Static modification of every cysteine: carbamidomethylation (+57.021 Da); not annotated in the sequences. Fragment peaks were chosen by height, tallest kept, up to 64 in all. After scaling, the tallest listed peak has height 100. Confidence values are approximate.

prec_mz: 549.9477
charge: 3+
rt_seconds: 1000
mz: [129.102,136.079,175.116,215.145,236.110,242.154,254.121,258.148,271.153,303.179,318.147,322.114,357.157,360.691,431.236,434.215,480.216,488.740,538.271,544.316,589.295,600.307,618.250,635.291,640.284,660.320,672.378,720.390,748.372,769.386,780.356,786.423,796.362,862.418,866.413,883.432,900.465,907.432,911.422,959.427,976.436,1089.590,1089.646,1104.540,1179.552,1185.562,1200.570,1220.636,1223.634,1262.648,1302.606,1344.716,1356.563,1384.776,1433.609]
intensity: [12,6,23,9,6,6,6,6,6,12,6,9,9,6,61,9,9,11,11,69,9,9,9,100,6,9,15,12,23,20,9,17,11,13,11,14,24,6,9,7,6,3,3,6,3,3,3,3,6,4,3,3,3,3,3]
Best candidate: NRYSNINNQLQQR [very high, 99%]
Monoisotopic mass: 1646.8237 Da
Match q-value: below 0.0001
Residues the ladder does not order: N1-R2, S4-N5
Peak assignments:
b2 2+: 136.08
y1: 175.12
b2-NH3: 254.12
b2: 271.15
y2: 303.18
b5 2+: 318.15
y3: 431.24
b3: 434.22
b8-NH3 2+: 480.22
b8 2+: 488.74
y4: 544.32
b10-H2O 2+: 600.31
b5: 635.29
y5: 672.38
b6: 748.37
y6-NH3: 769.39
y6: 786.42
b7: 862.42
y7-NH3: 883.43
y7: 900.47
b8-NH3: 959.43
b10-NH3: 1200.57

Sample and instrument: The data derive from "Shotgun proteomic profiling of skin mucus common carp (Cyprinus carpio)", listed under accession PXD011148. In terms of species, the sample is from Cyprinus carpio. Conditions of this sample: material: skin mucus; treatment: Ichthyophthirius multifiliis exposure by cohabitation; time: 1 day post-exposure; group: exposed 1 day. Proteins were digested with trypsin. Spectra from TripleTOF 5600.